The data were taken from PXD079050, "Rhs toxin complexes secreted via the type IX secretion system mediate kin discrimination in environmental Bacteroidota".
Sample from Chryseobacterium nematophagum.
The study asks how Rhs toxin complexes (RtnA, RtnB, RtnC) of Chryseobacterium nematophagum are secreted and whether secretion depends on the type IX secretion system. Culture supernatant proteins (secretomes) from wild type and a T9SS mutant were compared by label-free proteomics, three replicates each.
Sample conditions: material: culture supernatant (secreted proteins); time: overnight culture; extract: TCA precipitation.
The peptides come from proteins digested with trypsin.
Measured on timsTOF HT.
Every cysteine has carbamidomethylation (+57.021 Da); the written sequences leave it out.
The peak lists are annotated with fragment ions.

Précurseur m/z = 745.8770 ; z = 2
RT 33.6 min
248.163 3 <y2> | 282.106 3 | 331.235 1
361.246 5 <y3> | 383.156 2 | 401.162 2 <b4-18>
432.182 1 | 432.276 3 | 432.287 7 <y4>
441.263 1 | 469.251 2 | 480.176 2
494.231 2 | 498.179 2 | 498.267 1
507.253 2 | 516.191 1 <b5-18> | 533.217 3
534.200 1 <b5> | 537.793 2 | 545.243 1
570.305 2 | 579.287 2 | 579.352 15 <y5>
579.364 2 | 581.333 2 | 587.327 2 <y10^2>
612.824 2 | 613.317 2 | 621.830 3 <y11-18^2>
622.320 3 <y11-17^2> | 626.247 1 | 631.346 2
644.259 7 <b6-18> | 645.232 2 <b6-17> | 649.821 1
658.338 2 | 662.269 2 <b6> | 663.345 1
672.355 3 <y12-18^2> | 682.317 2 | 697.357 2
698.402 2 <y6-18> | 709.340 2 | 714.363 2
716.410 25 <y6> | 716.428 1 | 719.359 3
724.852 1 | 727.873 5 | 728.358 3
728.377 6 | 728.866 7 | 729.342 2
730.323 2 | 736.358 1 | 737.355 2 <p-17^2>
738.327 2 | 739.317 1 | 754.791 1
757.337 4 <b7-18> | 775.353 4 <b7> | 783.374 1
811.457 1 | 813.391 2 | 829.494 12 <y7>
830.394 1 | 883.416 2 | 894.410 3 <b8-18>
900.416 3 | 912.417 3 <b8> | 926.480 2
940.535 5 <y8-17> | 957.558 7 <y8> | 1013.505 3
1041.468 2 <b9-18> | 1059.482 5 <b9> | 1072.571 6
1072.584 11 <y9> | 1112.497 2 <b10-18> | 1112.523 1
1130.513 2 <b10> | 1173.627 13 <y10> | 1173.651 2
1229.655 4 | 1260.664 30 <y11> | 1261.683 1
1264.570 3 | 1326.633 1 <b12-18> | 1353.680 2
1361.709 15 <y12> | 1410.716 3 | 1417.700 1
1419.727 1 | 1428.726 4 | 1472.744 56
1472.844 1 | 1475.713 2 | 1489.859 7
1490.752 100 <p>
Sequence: ETSTDQIHFALTK [secure, 99%]
Modified residues: none; Precursor error: -1.2 ppm; Bonds covered: 11 of 12; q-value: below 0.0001; Organism: Chryseobacterium nematophagum; Order taken from the database: T12-K13